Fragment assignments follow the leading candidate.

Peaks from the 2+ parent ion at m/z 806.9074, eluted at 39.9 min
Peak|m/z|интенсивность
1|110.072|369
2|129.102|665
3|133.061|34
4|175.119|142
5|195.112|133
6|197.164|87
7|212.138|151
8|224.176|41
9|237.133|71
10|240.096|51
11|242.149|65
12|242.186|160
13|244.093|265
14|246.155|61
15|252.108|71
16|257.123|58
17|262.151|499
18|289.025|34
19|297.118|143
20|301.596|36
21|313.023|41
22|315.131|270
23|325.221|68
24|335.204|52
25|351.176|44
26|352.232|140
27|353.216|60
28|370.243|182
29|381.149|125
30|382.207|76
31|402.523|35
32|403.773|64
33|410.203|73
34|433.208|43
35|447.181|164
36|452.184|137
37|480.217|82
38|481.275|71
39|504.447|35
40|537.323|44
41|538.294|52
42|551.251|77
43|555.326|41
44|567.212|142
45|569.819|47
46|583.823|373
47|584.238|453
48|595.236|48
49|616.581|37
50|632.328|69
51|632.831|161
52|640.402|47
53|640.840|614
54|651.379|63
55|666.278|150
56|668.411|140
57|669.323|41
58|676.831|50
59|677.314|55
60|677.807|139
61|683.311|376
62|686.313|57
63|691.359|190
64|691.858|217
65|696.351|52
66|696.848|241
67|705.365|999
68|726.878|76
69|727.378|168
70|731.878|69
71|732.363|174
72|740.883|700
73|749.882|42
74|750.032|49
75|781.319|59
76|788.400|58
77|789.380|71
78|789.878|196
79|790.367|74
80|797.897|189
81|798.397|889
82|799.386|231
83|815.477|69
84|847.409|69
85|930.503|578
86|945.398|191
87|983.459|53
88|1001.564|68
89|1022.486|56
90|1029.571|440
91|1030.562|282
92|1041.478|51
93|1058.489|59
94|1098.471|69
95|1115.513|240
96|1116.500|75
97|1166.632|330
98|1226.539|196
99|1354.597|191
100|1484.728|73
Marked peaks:
mz,ion
133.061,y1 +N
447.181,y4 +NEA
584.238,y5 +H
683.311,y6 +V
945.398,y8 +FD
1058.489,y9 +L
1115.513,y10 +G
686.313,y12^2 +QQ
1484.728,y13 +I
242.186,b2 +KI
370.243,b3 +Q
555.326,b5 +QG
668.411,b6 +L
815.477,b7 +F
930.503,b8 +D
1029.571,b9 +V
1166.632,b10 +H
583.823,b10^2
640.840,b11^2 +N
705.365,b12^2 +E
740.883,b13^2 +A
315.131,y3-H2O
567.212,y5-NH3
666.278,y6-NH3
781.319,y7-NH3
1041.478,y9-NH3
1098.471,y10-NH3
1226.539,y11-NH3
1354.597,y12-NH3
677.314,y12-H2O^2
677.807,y12-NH3^2
224.176,b2-H2O
352.232,b3-H2O
353.216,b3-NH3
481.275,b4-NH3
537.323,b5-H2O
538.294,b5-NH3
651.379,b6-NH3
632.328,b11-NH3^2
696.351,b12-H2O^2
696.848,b12-NH3^2
731.878,b13-H2O^2
732.363,b13-NH3^2
797.897,p-H2O^2
798.397,p-NH3^2
237.133,VH internal
242.149,IQ internal
244.093,NE internal
252.108,HN internal
257.123,QQ internal
351.176,VHN internal
381.149,HNE internal
433.208,GLFD internal
480.217,VHNE internal
110.072,immonium H
What it could be:
#1 KIQQGLFDVHNEAN (0.99)
Mods: none | Error: -0.2 ppm | Matched intensity: 68% | Taxon: Homo sapiens | Measured neutral mass: 1611.800 Da | Stretches of unproven order: none

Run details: The sample is from Homo sapiens. Acquired with HCD fragmentation.